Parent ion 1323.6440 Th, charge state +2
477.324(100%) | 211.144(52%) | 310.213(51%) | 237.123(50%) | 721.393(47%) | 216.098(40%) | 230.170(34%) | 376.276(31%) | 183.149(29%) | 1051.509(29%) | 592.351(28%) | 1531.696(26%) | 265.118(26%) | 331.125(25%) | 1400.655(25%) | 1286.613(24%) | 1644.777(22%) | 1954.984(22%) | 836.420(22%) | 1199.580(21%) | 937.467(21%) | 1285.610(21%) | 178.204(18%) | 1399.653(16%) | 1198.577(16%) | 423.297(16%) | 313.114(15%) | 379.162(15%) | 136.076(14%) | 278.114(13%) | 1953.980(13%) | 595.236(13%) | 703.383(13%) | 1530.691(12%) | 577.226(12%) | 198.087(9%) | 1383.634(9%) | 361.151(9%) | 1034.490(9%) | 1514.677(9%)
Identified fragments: {"376.28": "y1", "477.32": "y2", "592.35": "y3", "721.39": "y4", "836.42": "y5", "937.47": "y6", "1051.51": "y7", "1198.58": "y8", "1285.61": "y9", "1399.65": "y10", "1530.69": "y11", "265.12": "b2", "379.16": "b3", "595.24": "b5", "703.38": "y4-H2O", "1034.49": "y7-NH3", "361.15": "b3-H2O", "577.23": "b5-H2O", "237.12": "a2", "183.15": "int. PL-CO", "198.09": "int. NT-H2O", "211.14": "int. PL", "216.10": "int. NT", "278.11": "int. YN", "310.21": "int. VPL", "313.11": "int. NTD-H2O", "331.13": "int. NTD", "423.30": "int. PLVL", "136.08": "Y immonium", "230.17": "tag ion", "1199.58": "y8 M+1", "1286.61": "y9 M+1", "1400.66": "y10 M+1"}
Candidate: TYNTDVPLVLMNSFNTDEDTK(+229.16) (secure)
Monoisotopic mass: 2645.2734 Da | Intensity explained: 88% | Taxon: Mus musculus | Measured neutral mass: 2645.273 Da | Order not fixed by the main ion series: T1-Y2, T4-D5, V6-L10

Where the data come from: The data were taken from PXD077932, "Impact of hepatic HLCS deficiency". Source organism: Mus musculus. Sample details: run type: fraction series; material: liver; genotype: Hlcs floxed; time: 24 h fasted; tmt mix: eGFP-injected control and iCre-injected Hlcs liver knockout; fraction: 15. The peptides result from digestion with trypsin. Instrument: Orbitrap Fusion Lumos; fragmentation: HCD.